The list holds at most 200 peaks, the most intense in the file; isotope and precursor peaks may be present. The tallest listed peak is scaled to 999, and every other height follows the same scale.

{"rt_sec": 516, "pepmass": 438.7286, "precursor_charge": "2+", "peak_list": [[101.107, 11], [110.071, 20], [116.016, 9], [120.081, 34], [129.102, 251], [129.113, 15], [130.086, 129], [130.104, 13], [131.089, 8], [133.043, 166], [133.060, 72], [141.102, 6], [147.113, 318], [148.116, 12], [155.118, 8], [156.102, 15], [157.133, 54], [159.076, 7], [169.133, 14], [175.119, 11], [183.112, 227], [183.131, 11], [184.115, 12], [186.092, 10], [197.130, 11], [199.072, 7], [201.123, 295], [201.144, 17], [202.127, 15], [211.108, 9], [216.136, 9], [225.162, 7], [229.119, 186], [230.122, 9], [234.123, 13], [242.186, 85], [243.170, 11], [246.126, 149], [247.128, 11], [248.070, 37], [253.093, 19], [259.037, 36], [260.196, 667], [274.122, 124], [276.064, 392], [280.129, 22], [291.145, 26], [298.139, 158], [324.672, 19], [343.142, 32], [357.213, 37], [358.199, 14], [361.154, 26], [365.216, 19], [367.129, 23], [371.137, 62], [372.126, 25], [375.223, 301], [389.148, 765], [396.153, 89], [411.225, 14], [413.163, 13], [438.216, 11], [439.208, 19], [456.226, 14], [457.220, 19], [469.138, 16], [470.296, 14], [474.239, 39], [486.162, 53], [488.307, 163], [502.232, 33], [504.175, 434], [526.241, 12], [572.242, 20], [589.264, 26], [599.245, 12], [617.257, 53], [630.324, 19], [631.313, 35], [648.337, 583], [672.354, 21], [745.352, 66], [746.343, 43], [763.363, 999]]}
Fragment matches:
147.113  y1
260.196  y2
375.223  y3
488.307  y4
648.337  y5
324.672  y5^2
763.363  y6
229.119  b2
389.148  b3
502.232  b4
617.257  b5
129.102  y1-18
130.086  y1-17
242.186  y2-18
243.170  y2-17
357.213  y3-18
358.199  y3-17
470.296  y4-18
630.324  y5-18
631.313  y5-17
745.352  y6-18
746.343  y6-17
211.108  b2-18
371.137  b3-18
599.245  b5-18
201.123  a2
361.154  a3
474.239  a4
589.264  a5
246.126  int(C[Carbamidomethyl]L-28)
248.070  int(DC[Carbamidomethyl]-28)
274.122  int(C[Carbamidomethyl]L)
276.064  int(DC[Carbamidomethyl])
504.175  int(DC[Carbamidomethyl]LD)
101.107  imm(K)
133.043  imm(C(cam))
130.104  y1-18 M+1
131.089  y1-17 M+1
148.116  y1 M+1
202.127  a2 M+1
230.122  b2 M+1
247.128  int(C[Carbamidomethyl]L-28) M+1
Candidate: LDC[Carbamidomethyl]LDLK
Certainty: 50%
Close rivals: IDC[Carbamidomethyl]LDLK (prob. 50%)
Neutral mass: 875.443 Da

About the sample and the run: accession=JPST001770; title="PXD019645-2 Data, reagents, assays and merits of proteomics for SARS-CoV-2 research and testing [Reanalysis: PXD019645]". Digest: trypsin. Tandem mass spectra were obtained on Orbitrap Fusion Lumos.